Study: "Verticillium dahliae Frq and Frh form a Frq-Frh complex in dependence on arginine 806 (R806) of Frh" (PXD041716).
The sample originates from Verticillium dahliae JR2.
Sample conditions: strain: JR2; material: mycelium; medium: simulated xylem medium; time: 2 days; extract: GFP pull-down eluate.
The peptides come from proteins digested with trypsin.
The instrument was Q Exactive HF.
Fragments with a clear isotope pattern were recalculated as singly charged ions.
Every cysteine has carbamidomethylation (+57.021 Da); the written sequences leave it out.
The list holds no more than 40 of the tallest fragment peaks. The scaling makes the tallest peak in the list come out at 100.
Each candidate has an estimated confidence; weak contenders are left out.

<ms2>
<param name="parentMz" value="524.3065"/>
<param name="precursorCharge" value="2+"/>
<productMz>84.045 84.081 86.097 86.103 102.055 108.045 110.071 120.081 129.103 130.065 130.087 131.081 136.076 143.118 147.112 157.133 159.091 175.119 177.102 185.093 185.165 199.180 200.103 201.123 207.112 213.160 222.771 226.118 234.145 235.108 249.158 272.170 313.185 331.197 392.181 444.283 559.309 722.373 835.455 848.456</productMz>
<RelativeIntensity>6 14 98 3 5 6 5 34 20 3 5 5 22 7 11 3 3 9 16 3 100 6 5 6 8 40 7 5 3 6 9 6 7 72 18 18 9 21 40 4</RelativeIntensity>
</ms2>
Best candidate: VILYDLPSK
Certainty: confident
Elemental formula: C50H82N10O14
Error: -2.6 ppm
Intensity explained: 75%
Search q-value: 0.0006
Protein match: Uncharacterized protein (BJF96_g6527, A0A2J8EW78)
Stretches of unproven order: V1-I2
Peak identities: y1 +K at 147.112; y2 +S at 234.145; y3 +P at 331.197; y4 +L at 444.283; y5 +D at 559.309; y6 +Y at 722.373; y7 +L at 835.455; b2 +VI at 213.160; y1-H2O at 129.103; y1-NH3 at 130.087; y3-H2O at 313.185; a2 at 185.165; int(PS) at 185.093; int(LYD) at 392.181; immonium K-NH3 at 84.081; immonium L/I at 86.097; immonium Y at 136.076